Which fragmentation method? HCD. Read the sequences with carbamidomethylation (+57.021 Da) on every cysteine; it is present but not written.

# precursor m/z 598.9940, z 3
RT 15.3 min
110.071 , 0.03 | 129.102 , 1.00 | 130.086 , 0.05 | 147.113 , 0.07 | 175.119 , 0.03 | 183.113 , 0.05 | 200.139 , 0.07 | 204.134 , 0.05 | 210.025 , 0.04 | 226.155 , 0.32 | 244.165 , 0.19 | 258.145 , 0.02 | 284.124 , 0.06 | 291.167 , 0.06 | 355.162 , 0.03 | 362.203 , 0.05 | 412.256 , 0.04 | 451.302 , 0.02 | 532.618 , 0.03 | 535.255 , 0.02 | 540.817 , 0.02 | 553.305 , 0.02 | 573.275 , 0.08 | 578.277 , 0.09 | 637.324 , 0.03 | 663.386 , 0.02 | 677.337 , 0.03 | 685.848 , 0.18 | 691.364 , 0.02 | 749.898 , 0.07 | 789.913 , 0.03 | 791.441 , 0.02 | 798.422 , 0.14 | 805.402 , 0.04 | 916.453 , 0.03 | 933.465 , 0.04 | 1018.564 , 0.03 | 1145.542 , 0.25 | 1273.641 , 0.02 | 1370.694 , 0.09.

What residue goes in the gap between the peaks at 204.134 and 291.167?
A gap of 87.033 fits serine (S), residue mass 87.032.

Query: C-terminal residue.
Lysine, K.

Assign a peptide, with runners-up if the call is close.
AKPKPKPN[Deamidated]QNLSEASGK
Confidence: 0.90
Not ruled out: AKPKPKPNQ[Deamidated]NLSEASGK, 0.05
Positional isomers that this scan does not fully resolve.

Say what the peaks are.
147.113 y1, 204.134 y2, 291.167 y3, 362.203 y4, 578.277 y6, 691.364 y7, 805.402 y8, 933.465 y9, 1145.542 y11, 573.275 y11++, 1273.641 y12, 637.324 y12++, 1370.694 y13, 685.848 y13++, 749.898 y14++, 798.422 y15++, 532.618 y15+++, 200.139 b2, 129.102 y1-H2O, 130.086 y1-NH3, 677.337 y13-NH3++, 789.913 y15-NH3++, 183.113 b2-NH3, 226.155 KP internal, 451.302 KPKP internal, 663.386 PKPKPN[Deamidated] internal